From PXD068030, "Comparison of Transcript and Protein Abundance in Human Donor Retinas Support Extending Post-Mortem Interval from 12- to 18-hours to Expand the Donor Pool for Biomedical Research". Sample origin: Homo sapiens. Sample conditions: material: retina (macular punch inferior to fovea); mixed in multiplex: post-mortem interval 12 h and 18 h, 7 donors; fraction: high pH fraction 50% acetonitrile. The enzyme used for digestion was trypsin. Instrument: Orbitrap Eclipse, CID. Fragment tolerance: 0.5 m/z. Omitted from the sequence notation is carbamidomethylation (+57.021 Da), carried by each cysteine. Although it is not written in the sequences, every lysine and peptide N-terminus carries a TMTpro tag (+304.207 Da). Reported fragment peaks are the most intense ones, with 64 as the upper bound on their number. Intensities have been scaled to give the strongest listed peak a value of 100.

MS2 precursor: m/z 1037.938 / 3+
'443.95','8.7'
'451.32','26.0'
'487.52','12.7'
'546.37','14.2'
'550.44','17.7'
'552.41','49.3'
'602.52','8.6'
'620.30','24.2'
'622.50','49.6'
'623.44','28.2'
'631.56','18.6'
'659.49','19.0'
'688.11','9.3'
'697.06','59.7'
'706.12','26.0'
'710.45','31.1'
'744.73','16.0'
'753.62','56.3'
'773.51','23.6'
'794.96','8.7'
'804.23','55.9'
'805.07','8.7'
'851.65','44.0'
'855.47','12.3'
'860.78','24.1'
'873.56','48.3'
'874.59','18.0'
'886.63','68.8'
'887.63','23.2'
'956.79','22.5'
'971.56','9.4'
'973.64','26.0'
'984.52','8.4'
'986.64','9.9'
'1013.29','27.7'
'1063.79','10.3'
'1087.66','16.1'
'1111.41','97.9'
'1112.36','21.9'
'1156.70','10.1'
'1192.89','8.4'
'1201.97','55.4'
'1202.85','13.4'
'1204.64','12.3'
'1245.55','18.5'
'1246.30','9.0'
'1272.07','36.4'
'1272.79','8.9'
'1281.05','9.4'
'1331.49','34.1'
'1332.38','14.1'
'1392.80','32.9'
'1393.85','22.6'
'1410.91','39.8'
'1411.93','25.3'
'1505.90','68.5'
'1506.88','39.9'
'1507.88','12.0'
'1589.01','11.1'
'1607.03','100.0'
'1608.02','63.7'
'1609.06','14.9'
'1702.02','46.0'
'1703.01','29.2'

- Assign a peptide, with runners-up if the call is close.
  GAILNISSGSGMLPVPLLTIYSATK (prob. 99%)

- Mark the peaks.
  1607.03: y12+ | 1111.41: b20-H2O++ | 886.63: b6+ | 1505.90: b13+ | 1608.02: y12+ M+1 | 697.06: b12++ | 753.62: b13++ | 804.23: y12++ | 1201.97: b21++ | 552.41: y2+ | 873.56: y5+ | 1702.02: b15+ | 851.65: b15++ | 1506.88: b13+ M+1 | 1410.91: y10+ | 1331.49: b24++ | 1392.80: b12+ | 710.45: y4+ | 1703.01: b15+ M+1 | 623.44: y3+ | 1013.29: b18++ | 706.12: y10++ | 451.32: y1+ | 973.64: b7+ | 1411.93: y10+ M+1 | 860.78: y13++ | 773.51: b5+ | 887.63: b6+ M+1 | 956.79: b17++ | 659.49: b4+ | 631.56: b11++ or a4+ | 1245.55: b22++ | 874.59: y5+ M+1 | 1087.66: y7+ | 546.37: b3+ | 487.52: b7++ | 1204.64: b10+ | 855.47: y5-H2O+ | 1589.01: y12-H2O+ | 1063.79: b19++ | 986.64: y6+ | 1281.05: b23++ | 688.11: b12-H2O++ | 443.95: b6++ | 1192.89: b21-H2O++

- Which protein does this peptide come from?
  Very-long-chain 3-oxoacyl-CoA reductase (HSD17B12, Q53GQ0), residues 182 to 206.

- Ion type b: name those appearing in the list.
  b3, b4, b5, b6, b7, b10, b12, b13, b15, b17, b18, b19, b21, b22, b23 and b24.

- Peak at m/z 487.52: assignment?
  The peak at m/z 487.52 is b7++: the first 7 residues (GAILNIS), charge 2+.

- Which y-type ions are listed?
  y1, y2, y3, y4, y5, y6, y7, y10, y12 and y13.